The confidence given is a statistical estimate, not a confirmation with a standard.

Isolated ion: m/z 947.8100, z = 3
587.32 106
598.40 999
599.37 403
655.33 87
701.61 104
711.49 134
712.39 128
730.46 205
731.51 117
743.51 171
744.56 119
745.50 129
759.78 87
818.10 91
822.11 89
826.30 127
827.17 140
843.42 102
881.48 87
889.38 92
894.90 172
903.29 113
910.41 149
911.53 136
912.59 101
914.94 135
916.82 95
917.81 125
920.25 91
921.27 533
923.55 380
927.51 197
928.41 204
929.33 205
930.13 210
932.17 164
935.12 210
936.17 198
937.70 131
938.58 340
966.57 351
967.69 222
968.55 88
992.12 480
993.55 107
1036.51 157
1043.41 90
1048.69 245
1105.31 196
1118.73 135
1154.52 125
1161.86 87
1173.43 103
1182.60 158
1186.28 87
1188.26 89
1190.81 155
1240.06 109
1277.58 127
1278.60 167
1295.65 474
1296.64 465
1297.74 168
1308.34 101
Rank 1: QVEYLLIHGTADDNVHFQQSAQLSK
Probability correct: 0.90
Formula: C125H193N35O41
Calculated mass: 2840.4093 Da
Precursor mass error: -0.4 ppm
Intensity explained: 20%
Precursor neutral mass: 2840.408 Da
Residues the ladder does not order: Q1-Y4, G9-T10, A11-V15, Q18-K25
Ion assignments: y8 = 889.38 | y17 2+ = 923.55 | y18 2+ = 992.12 | y9 = 1036.51 | y19 2+ = 1048.69 | y20 2+ or b19 2+ = 1105.31 | b10 = 1154.52 | y21 2+ = 1161.86 | y10 = 1173.43 | b23-H2O 2+ = 1295.65

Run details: The sample under study is from Equus caballus. Tissue homogenized in RIPA buffer, SDS-PAGE, gel bands excised, in-gel trypsin digestion; nanoLC on PepMap C18 with a 60 min gradient, Orbitrap Fusion positive mode, DDA with CID ion-trap MS/MS. enzyme=trypsin. Instrument used: Orbitrap Fusion. MS2 resolution: low (0.5 m/z tolerance).